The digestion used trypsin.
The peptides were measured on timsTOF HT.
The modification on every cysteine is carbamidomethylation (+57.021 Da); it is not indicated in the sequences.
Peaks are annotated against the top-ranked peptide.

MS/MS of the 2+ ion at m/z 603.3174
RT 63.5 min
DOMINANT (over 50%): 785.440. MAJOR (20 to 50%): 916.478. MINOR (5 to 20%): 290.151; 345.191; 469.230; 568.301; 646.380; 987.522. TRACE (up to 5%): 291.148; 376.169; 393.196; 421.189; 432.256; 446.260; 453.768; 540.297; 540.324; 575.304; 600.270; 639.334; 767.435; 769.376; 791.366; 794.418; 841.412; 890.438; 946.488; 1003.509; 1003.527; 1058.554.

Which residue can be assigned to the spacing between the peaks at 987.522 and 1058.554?
Observed 71.032, residue mass 71.037, matched to alanine (A).

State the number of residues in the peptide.
Number of residues: 11.

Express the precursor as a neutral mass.
Result 1204.620 Da; calc: (m/z − 1.00728) × 2.

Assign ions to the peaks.
446.260 [y4]; 575.304 [y5 +E]; 785.440 [y7 +PI]; 916.478 [y8 +M]; 987.522 [y9 +A]; 1058.554 [y10 +A]; 290.151 [b3 +FAA]; 421.189 [b4 +M]; 767.435 [y7-H2O]; 393.196 [a4]; 469.230 [int(PIEE)]; 568.301 [int(PIEEV)]; 639.334 [int(PIEEVA)]

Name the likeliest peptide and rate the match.
FAAMPIEEVAK
Certainty: high

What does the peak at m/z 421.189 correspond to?
The peak at m/z 421.189 is assigned to b4, which represents the first 4 residues (FAAM), charge 1+.

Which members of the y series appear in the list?
y4, y5, y7, y8, y9 and y10.

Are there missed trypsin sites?
Zero missed sites.

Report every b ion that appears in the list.
b3 and b4.